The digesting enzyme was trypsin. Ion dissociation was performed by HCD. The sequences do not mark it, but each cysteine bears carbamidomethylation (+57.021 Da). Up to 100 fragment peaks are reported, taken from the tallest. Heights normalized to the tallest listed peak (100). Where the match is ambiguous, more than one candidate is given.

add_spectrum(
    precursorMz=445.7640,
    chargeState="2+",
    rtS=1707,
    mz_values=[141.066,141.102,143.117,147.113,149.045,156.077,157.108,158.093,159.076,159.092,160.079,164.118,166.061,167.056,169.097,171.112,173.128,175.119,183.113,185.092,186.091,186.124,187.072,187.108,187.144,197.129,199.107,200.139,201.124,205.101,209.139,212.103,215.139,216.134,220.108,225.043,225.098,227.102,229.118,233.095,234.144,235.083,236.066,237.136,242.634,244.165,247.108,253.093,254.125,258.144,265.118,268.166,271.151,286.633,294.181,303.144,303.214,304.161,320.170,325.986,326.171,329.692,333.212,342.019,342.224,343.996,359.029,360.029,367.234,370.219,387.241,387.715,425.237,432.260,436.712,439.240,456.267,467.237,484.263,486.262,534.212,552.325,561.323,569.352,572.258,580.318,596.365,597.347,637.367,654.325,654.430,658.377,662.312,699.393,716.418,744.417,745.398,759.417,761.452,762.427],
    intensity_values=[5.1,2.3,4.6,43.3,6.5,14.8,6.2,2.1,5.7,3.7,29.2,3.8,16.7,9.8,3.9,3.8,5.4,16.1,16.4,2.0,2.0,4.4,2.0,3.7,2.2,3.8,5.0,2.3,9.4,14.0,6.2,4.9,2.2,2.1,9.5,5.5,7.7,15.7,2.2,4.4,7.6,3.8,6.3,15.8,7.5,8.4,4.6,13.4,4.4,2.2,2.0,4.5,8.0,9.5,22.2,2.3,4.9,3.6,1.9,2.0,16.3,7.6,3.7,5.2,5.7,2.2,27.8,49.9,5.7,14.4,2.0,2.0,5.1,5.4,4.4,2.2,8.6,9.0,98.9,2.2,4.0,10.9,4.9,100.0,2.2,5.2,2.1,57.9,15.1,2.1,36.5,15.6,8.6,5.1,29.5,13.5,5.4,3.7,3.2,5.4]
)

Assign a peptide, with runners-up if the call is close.
RNVNIFK, 90%

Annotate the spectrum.
y1: 147.113
b4²⁺: 242.634
b2-NH3: 254.125
b2: 271.151
y2: 294.181
a3: 342.224
b3: 370.219
a4: 456.267
b4-NH3: 467.237
b4: 484.263
a5: 569.352
b5-NH3: 580.318
b5: 597.347
a6: 716.418
b6: 744.417

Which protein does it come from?
L-lactate dehydrogenase (LDHA, A0A9L0S7B8), residues 206 to 212; it is shared, with other genes numbering 1.

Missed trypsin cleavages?
1 skipped, after R1.

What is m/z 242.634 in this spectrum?
m/z 242.634: b4²⁺, the first 4 residues (RNVN), charge 2+.

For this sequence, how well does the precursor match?
Calculated m/z: 445.7640; error: +0.1 ppm.